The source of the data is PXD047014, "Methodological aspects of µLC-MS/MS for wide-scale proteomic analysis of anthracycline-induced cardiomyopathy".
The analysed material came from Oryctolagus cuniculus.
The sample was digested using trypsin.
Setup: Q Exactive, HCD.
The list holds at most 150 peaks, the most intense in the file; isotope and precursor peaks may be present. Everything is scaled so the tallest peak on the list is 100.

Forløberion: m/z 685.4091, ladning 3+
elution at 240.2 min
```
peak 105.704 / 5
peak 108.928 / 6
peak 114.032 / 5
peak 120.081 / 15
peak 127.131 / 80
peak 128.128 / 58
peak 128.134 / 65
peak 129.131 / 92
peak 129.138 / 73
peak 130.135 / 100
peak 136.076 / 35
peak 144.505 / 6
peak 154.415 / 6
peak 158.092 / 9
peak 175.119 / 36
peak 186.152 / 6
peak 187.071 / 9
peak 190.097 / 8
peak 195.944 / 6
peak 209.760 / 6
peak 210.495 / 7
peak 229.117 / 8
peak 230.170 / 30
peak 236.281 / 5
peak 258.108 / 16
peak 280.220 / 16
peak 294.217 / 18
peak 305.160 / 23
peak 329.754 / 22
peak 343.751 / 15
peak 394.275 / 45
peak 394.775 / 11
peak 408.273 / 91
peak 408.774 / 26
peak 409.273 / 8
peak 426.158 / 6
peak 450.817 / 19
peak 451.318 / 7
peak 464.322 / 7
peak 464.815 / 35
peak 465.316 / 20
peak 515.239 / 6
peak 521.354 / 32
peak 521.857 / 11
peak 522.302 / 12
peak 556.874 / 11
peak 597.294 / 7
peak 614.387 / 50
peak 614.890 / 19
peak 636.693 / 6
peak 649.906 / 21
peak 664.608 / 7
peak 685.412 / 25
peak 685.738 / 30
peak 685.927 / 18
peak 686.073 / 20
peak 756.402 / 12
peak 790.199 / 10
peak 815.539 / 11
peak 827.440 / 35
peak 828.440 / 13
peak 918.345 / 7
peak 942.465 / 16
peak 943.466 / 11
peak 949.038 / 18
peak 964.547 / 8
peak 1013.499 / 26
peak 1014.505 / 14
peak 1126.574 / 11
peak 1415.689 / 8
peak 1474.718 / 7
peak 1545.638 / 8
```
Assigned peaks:
175.119,y(1)
522.302,y(4)
756.402,y(6)
827.440,y(7)
942.465,y(8)
1013.499,y(9)
294.217,b(1)^2+
343.751,b(2)^2+
815.539,b(3)
408.273,b(3)^2+
464.815,b(4)^2+
521.354,b(5)^2+
556.874,b(6)^2+
614.387,b(7)^2+
649.906,b(8)^2+
158.092,y(1)-NH3
305.160,y(2)-NH3
187.071,int. AD
229.117,int. VE
258.108,int. ADA
120.081,immonium F
136.076,immonium Y
230.170,tag ion
127.131,reporter
128.128,reporter
128.134,reporter
129.131,reporter
129.138,reporter
130.135,reporter
408.774,b(3)^2+ isotope
409.273,b(3)^2+ 2nd isotope
465.316,b(4)^2+ isotope
521.857,b(5)^2+ isotope
614.890,b(7)^2+ isotope
828.440,y(7) isotope
943.466,y(8) isotope
1014.505,y(9) isotope
Match: [+229.1629]-K[+229.1629]VEIIADAAYSIFR [99%]
PTMs: a TMT 6/10/11-plex tag on the N-terminus and a TMT 6/10/11-plex tag on K1
Molecular formula: C90[13C]8H158N20[15N]2O25
Cleavages seen: 10 of 13
Measured neutral mass: 2053.205 Da